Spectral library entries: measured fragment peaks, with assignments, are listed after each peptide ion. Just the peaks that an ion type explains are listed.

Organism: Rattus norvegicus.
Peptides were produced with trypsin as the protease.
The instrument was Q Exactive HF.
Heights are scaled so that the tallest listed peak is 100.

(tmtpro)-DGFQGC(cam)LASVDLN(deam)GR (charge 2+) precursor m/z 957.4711
112.09 (2%) "immonium R-NH3"
120.08 (1%) "immonium F"
158.09 (4%) "y1-NH3"
175.12 (9%) "y1"
215.11 (4%) "y2-NH3"
232.14 (100%) "y2"
302.13 (1%) "internal SVD"
305.21 (4%) "tag ion"
329.16 (4%) "y3-H2O"
330.14 (6%) "y3-NH3"
347.17 (20%) "y3"
420.24 (18%) "b1"
443.22 (2%) "y4-NH3"
460.25 (48%) "y4"
477.26 (4%) "b2"
558.25 (2%) "y5-NH3"
575.28 (6%) "y5"
596.34 (6%) "a3"
624.33 (9%) "b3"
674.35 (2%) "y6"
724.39 (3%) "a4"
752.39 (12%) "b4"
761.38 (5%) "y7"
809.41 (6%) "b5"
832.42 (5%) "y8"
941.45 (5%) "a6"
945.50 (3%) "y9"
948.46 (4%) "p-H2O^2"
969.44 (14%) "b6"
1054.53 (3%) "a7"
1082.53 (11%) "b7"
1105.53 (2%) "y10"
1153.56 (12%) "b8"
1162.55 (9%) "y11"
1212.60 (1%) "a9"
1222.59 (4%) "b9-H2O"
1240.60 (6%) "b9"
1273.58 (3%) "y12-NH3"
1290.61 (5%) "y12"
1321.65 (3%) "b10-H2O"
1339.67 (2%) "b10"
1436.67 (4%) "b11-H2O"
1454.69 (15%) "b11"
1476.69 (1%) "y14-H2O"
1494.70 (33%) "y14"
1567.77 (3%) "b12"
1664.78 (2%) "b13-H2O"
1682.80 (12%) "b13"
1913.93 (92%) "p"
Reliability: very high, 99%

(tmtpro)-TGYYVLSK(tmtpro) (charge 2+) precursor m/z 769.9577
136.08 (3%) "immonium Y"
305.21 (9%) "tag ion"
378.27 (2%) "a1"
384.15 (2%) "internal GYY"
406.26 (10%) "b1"
451.32 (14%) "y1"
463.28 (6%) "b2"
538.35 (22%) "y2"
598.35 (8%) "a3"
626.35 (17%) "b3"
651.44 (25%) "y3"
750.50 (14%) "y4"
760.95 (3%) "p-H2O^2"
761.41 (8%) "a4"
789.41 (32%) "b4"
860.48 (7%) "a5"
888.48 (36%) "b5"
913.57 (11%) "y5"
973.57 (2%) "a6"
1001.56 (22%) "b6"
1060.59 (1%) "a7"
1070.59 (2%) "b7-H2O"
1076.64 (2%) "y6"
1088.59 (7%) "b7"
1133.65 (9%) "y7"
1538.91 (100%) "p"
Reliability: very high, 99%

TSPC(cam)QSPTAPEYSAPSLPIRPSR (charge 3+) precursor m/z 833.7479
157.10 (1%) "internal SP-CO"
161.09 (3%) "a2"
167.08 (1%) "internal SP-H2O"
175.12 (2%) "y1"
181.10 (1%) "internal PT-H2O"
185.09 (1%) "internal SP"
189.09 (2%) "b2"
199.11 (1%) "internal PT"
227.10 (2%) "internal PE"
230.10 (9%) "internal PC(cam)-CO"
252.13 (2%) "internal PTA-H2O"
258.09 (16%) "internal PC(cam)"
268.13 (2%) "b3-H2O"
270.14 (1%) "internal PTA"
289.10 (4%) "internal C(cam)Q"
359.20 (4%) "y3"
376.13 (3%) "internal C(cam)QS"
386.15 (9%) "internal PC(cam)Q"
390.17 (1%) "internal PEY"
473.18 (7%) "internal SPC(cam)Q"
708.42 (4%) "y6-NH3"
725.44 (4%) "y6"
1005.58 (8%) "y9-NH3"
1022.61 (9%) "y9"
1076.62 (2%) "y10-NH3"
1093.65 (3%) "y10"
1163.65 (3%) "y11-NH3"
1180.68 (4%) "y11"
1326.72 (2%) "y12-NH3"
1343.74 (12%) "y12"
1472.79 (2%) "y13"
1551.82 (3%) "y14-H2O"
1552.81 (5%) "y14-NH3"
1569.84 (53%) "y14"
1622.86 (1%) "y15-H2O"
1640.87 (13%) "y15"
1723.91 (2%) "y16-H2O"
1741.92 (10%) "y16"
1820.96 (9%) "y17-H2O"
1838.97 (100%) "y17"
1908.00 (7%) "y18-H2O"
1926.01 (57%) "y18"
2037.04 (25%) "y19-NH3"
2054.07 (27%) "y19"
2196.07 (4%) "y20-H2O"
2214.10 (24%) "y20"
2293.13 (5%) "y21-H2O"
2311.15 (21%) "y21"
Reliability: very high, 99%

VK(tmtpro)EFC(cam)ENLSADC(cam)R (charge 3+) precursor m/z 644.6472
112.09 (2%) "immonium R-NH3"
120.08 (90%) "immonium F"
158.09 (3%) "y1-NH3"
175.12 (11%) "y1"
200.14 (4%) "internal NL-CO"
226.08 (2%) "internal EN-H2O"
228.13 (2%) "internal NL"
244.09 (3%) "internal EN"
249.12 (7%) "internal EF-CO"
259.11 (4%) "internal EF-H2O"
262.09 (6%) "internal C(cam)E-CO"
277.12 (3%) "internal EF"
290.08 (13%) "internal C(cam)E"
305.21 (20%) "tag ion"
308.11 (8%) "internal FC(cam)"
318.12 (9%) "y2-NH3"
335.15 (100%) "y2"
386.11 (2%) "internal C(cam)EN-H2O"
404.12 (11%) "internal C(cam)EN"
419.14 (6%) "internal EFC(cam)-H2O"
433.15 (5%) "y3-NH3"
437.15 (5%) "internal EFC(cam)"
504.19 (2%) "y4-NH3"
504.38 (2%) "a2"
515.35 (5%) "b2-NH3"
517.21 (2%) "internal C(cam)ENL"
521.21 (18%) "y4"
532.38 (52%) "b2"
562.35 (24%) "internal K(tmtpro)E"
591.22 (4%) "y5-NH3"
608.25 (84%) "y5"
633.43 (9%) "a3"
661.42 (76%) "b3"
691.41 (4%) "internal K(tmtpro)EF-H2O"
703.32 (2%) "y6-H2O"
709.42 (11%) "internal K(tmtpro)EF"
721.33 (40%) "y6"
780.49 (15%) "a4"
790.47 (2%) "b4-H2O"
808.49 (25%) "b4"
818.35 (12%) "y7-NH3"
835.37 (57%) "y7"
869.45 (4%) "internal K(tmtpro)EFC(cam)"
940.53 (4%) "a5"
946.40 (9%) "y8-H2O"
947.39 (12%) "y8-NH3"
964.42 (48%) "y8"
968.52 (4%) "b5"
1097.56 (5%) "b6"
1106.43 (3%) "y9-H2O"
1107.42 (13%) "y9-NH3"
1124.45 (46%) "y9"
1211.60 (4%) "b7"
1254.49 (2%) "y10-NH3"
1271.51 (9%) "y10"
1324.69 (3%) "b8"
1400.56 (3%) "y11"
1832.86 (4%) "y12"
Reliability: very high, 99%

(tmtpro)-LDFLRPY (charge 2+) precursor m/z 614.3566
112.09 (5%) "immonium R-NH3"
120.08 (8%) "immonium F"
279.13 (21%) "y2"
305.21 (4%) "tag ion"
376.19 (2%) "internal DFL"
390.30 (3%) "a1"
417.26 (6%) "internal FLR"
418.21 (6%) "y3-NH3"
418.30 (5%) "b1"
435.23 (3%) "y3"
548.32 (2%) "y4"
652.40 (3%) "a3"
680.39 (17%) "b3"
695.39 (49%) "y5"
765.48 (2%) "a4"
793.39 (2%) "y6-NH3"
793.47 (8%) "b4"
810.41 (7%) "y6"
921.58 (5%) "a5"
932.55 (7%) "b5-NH3"
949.58 (17%) "b5"
1227.70 (100%) "p"
Reliability: very high, 99%

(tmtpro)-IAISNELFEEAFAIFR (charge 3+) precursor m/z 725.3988
120.08 (40%) "immonium F"
157.13 (1%) "internal AI-CO"
158.09 (2%) "y1-NH3"
175.12 (14%) "y1"
184.07 (2%) "internal SN-H2O"
185.13 (1%) "internal AI"
191.12 (1%) "internal AF-CO"
201.09 (1%) "internal EA"
202.08 (7%) "internal SN"
216.10 (1%) "internal NE-CO"
219.11 (3%) "internal AF"
226.08 (4%) "internal NE-H2O"
231.10 (1%) "internal EE-CO"
233.16 (4%) "internal LF-CO"
241.08 (2%) "internal EE-H2O"
244.09 (7%) "internal NE"
249.12 (6%) "internal FE-CO"
259.09 (4%) "internal EE"
261.16 (4%) "internal LF"
277.12 (12%) "internal FE"
290.15 (3%) "internal AFA"
305.16 (8%) "y2-NH3"
305.21 (4%) "tag ion"
312.12 (2%) "internal EEA-H2O"
322.19 (13%) "y2"
330.13 (2%) "internal EEA"
331.12 (7%) "internal SNE"
332.20 (1%) "internal FAI"
348.16 (2%) "internal EAF"
390.30 (4%) "a1"
406.16 (4%) "internal FEE"
418.25 (2%) "y3-NH3"
418.30 (19%) "b1"
419.19 (2%) "internal EAFA"
435.27 (10%) "y3"
444.21 (1%) "internal ISNE"
477.20 (3%) "internal FEEA"
489.34 (48%) "b2"
506.31 (16%) "y4"
574.42 (3%) "a3"
602.42 (55%) "b3"
636.35 (2%) "y5-NH3"
653.38 (28%) "y5"
671.44 (21%) "b4-H2O"
689.45 (29%) "b4"
775.50 (3%) "a5"
785.48 (9%) "b5-H2O"
803.49 (34%) "b5"
835.45 (4%) "y7-H2O"
853.46 (42%) "y7"
904.54 (8%) "a6"
914.52 (1%) "b6-H2O"
915.51 (4%) "b6-NH3"
932.54 (100%) "b6"
964.49 (8%) "y8-H2O"
982.50 (53%) "y8"
1017.63 (2%) "a7"
1028.60 (6%) "b7-NH3"
1045.62 (30%) "b7"
1111.55 (3%) "y9-H2O"
1129.57 (73%) "y9"
1192.69 (5%) "b8"
1242.65 (15%) "y10"
1371.69 (3%) "y11"
Reliability: very high, 99%